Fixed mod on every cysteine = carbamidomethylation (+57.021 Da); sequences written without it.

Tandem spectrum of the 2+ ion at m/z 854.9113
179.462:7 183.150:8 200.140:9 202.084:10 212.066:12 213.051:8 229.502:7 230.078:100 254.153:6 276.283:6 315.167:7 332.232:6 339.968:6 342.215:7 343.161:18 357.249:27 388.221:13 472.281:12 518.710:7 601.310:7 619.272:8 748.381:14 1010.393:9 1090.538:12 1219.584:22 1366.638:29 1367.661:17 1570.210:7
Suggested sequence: DNIFEDNIFEDPLK, very high
PTMs: none
Theoretical neutral mass: 1707.7992 Da
Precursor error: +5.2 ppm
Share of listed intensity explained: 71%
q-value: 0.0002
Neutral mass: 1707.808 Da
Residues the ladder does not order: D1-N2, D6-I8, P12-K14
Fragment assignments: 357.249 (y3), 472.281 (y4), 601.310 (y5), 748.381 (y6), 1090.538 (y9), 1219.584 (y10), 1366.638 (y11), 230.078 (b2), 343.161 (b3), 619.272 (b5), 212.066 (b2-18), 213.051 (b2-17), 202.084 (a2), 315.167 (a3)

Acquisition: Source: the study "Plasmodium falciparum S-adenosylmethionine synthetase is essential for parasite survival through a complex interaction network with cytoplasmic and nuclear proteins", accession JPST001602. The sample: organism: Plasmodium falciparum; strain: NF54; extract: streptavidin pull-down of biotinylated proteins; method: nanoLC-MS/MS Orbitrap Exploris 480 DDA positive mode. The proteins had been digested by trypsin. MS/MS fragmentation: HCD.